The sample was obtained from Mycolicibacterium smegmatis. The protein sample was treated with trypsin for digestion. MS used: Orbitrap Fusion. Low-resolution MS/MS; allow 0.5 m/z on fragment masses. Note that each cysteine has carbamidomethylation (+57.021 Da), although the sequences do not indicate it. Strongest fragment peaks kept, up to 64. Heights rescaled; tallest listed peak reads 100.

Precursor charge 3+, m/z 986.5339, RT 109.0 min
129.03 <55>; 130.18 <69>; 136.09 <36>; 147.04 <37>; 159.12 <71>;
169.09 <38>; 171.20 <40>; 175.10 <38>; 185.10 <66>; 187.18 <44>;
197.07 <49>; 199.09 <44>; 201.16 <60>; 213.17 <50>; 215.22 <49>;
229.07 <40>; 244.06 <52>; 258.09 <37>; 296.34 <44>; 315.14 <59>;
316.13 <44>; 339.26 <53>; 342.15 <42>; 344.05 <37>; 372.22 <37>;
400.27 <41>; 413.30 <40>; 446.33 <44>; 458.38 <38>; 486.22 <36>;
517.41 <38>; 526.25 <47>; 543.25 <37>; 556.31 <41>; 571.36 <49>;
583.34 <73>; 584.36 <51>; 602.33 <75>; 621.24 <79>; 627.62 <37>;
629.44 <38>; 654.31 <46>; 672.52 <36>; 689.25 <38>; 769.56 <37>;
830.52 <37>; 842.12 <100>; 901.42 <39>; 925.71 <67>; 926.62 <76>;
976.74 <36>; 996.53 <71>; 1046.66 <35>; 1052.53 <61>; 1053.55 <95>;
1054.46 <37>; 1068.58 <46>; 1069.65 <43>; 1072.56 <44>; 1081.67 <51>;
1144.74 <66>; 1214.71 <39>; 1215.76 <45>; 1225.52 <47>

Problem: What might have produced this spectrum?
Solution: KTGLSIDDIDTVEINEAFAPVVLAWIK
Est. probability: 99%

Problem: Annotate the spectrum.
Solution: Imm-W at 159.12, y9 at 996.53, y8 at 925.71, y3 at 446.33, b4 at 400.27, y11 at 1214.71, y4 at 517.41, b8 at 830.52, y1 at 147.04

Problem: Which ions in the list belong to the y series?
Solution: y1, y3, y4, y8, y9 and y11.

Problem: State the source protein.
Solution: Acetyl-CoA acetyltransferase (MSMEG_6008, A0R4Z5), residues 292 to 318.

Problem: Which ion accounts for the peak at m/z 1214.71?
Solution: The ion observed at m/z 1214.71 is y11. It represents the last 11 residues (AFAPVVLAWIK), charge 1+.

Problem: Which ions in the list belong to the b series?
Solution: b4 and b8.